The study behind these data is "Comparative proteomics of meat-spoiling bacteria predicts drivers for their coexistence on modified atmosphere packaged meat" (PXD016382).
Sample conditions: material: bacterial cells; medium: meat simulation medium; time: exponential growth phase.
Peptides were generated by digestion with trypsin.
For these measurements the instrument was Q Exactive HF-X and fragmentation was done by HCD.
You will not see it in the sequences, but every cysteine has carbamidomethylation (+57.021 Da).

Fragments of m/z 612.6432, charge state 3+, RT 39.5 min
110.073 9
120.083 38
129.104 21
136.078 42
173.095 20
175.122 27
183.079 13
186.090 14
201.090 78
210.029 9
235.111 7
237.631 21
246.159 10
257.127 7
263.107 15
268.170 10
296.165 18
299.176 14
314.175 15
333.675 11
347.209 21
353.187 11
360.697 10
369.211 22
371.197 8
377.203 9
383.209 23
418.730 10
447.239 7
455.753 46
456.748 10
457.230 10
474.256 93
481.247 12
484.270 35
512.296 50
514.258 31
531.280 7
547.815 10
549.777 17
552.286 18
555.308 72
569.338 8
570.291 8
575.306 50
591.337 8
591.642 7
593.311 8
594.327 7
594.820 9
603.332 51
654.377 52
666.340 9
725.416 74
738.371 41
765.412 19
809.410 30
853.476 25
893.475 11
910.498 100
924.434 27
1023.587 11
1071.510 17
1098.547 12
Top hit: KTHNQGVFDAYTPAMR, secure, 99%
Molecular formula: C80H122N24O24S
Calculated mass: 1834.8785 Da
Error: +16.0 ppm
Matched intensity: 36%
Bonds covered: 9 of 15
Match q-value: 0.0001
Matched peaks: 474.256 -> y4; 575.306 -> y5; 136.078 -> imm Y; 738.371 -> y6; 120.083 -> imm F; 514.258 -> b9^2; 809.410 -> y7; 175.122 -> y1; 924.434 -> y8; 383.209 -> b7^2; 237.631 -> y4^2; 765.412 -> b7; 549.777 -> b10^2; 1071.510 -> y9; 1098.547 -> b10; 333.675 -> b6^2; 457.230 -> y4-17; 456.748 -> b8^2; 110.073 -> imm H; 377.203 -> y3; 666.340 -> b6